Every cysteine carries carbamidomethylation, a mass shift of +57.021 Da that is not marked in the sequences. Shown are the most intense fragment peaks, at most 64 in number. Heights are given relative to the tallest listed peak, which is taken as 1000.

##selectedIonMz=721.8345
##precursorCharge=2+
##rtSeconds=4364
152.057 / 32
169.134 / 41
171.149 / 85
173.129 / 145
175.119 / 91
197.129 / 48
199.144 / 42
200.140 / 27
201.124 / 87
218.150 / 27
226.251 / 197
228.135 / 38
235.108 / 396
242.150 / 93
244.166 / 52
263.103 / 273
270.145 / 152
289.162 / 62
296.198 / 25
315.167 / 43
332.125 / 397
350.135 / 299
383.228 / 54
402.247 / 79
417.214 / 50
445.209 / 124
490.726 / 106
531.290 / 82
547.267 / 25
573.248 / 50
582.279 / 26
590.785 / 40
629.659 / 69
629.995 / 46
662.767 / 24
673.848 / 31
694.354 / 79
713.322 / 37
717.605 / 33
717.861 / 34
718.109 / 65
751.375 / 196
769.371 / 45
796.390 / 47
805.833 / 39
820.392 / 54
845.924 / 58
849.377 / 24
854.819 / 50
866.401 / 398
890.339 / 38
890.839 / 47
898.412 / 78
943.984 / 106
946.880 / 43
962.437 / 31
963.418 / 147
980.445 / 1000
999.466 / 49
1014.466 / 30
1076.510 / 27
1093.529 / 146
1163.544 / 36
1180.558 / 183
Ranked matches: {"DFSINN[Deamidated]GYELNR": 0.99}
Mods: deamidation on N6 | Molecular formula: C62H91N17O23 | Monoisotopic mass: 1441.6474 Da
Fragment matches:
| m/z | ion |
|---|---|
| 175.12 | y1 |
| 289.16 | y2 |
| 402.25 | y3 |
| 531.29 | y4 |
| 694.35 | y5 |
| 751.38 | y6 |
| 866.40 | y7 |
| 980.45 | y8 |
| 490.73 | y8++ |
| 1093.53 | y9 |
| 547.27 | y9++ |
| 1180.56 | y10 |
| 590.79 | y10++ |
| 263.10 | b2 |
| 350.14 | b3 |
| 849.38 | y7-NH3 |
| 962.44 | y8-H2O |
| 963.42 | y8-NH3 |
| 1076.51 | y9-NH3 |
| 1163.54 | y10-NH3 |
| 332.13 | b3-H2O |
| 445.21 | b4-H2O |
| 235.11 | a2 |
| 713.32 | prec-NH3++ |
| 173.13 | SI-CO internal |
| 200.14 | IN-CO internal |
| 201.12 | SI internal |
| 228.14 | IN internal |
| 315.17 | SIN internal |

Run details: The biological source of the sample is Arabidopsis thaliana. Conditions of this sample: strain: Col-0; genotype: wild type; material: shoot; treatment: abscisic acid (ABA); dose: 50 µM; time: 90 min; extract: phosphopeptide enrichment (HAMMOC). Proteins were digested with trypsin. Spectra were acquired by HCD fragmentation; the instrument was Q Exactive.